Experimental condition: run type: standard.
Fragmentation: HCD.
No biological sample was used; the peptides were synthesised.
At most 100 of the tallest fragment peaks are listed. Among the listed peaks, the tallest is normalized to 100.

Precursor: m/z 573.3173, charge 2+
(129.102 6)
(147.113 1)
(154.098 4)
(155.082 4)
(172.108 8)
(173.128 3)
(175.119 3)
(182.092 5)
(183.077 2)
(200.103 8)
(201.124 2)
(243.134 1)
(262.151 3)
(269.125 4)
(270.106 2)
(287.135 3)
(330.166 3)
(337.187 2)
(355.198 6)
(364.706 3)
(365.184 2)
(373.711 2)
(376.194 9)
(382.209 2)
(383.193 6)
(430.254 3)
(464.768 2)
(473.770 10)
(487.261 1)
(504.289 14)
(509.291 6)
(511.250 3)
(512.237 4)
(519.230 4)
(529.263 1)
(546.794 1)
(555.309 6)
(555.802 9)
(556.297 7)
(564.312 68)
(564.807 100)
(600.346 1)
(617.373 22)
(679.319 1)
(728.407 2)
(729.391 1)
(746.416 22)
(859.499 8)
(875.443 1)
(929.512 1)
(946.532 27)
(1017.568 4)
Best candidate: QASLELKNSR [99%]
PTMs: none | Chemical formula: C47H84N16O17 | Matched intensity: 87% | Measured neutral mass: 1144.620 Da | Residues the ladder does not order: none
Assignments: 172.108 = a2+; 173.128 = int. SL-CO; 175.119 = y1+; 182.092 = b2-H2O+; 183.077 = b2-NH3+; 200.103 = b2+; 201.124 = int. SL; 243.134 = int. LE; 262.151 = y2+; 269.125 = b3-H2O+; 270.106 = b3-NH3+; 287.135 = b3+; 330.166 = int. SLE; 364.706 = y6-H2O++; 373.711 = y6++; 376.194 = y3+; 382.209 = b4-H2O+; 383.193 = b4-NH3+; 430.254 = y7++; 464.768 = y8-H2O++; 473.770 = y8++; 487.261 = y4-NH3+; 504.289 = y4+; 509.291 = y9++; 511.250 = b5-H2O+; 512.237 = b5-NH3+; 529.263 = b5+; 564.312 = parent-H2O++; 564.807 = parent-NH3++; 600.346 = y5-NH3+; 617.373 = y5+; 728.407 = y6-H2O+; 729.391 = y6-NH3+; 746.416 = y6+; 859.499 = y7+; 929.512 = y8-NH3+; 946.532 = y8+; 1017.568 = y9+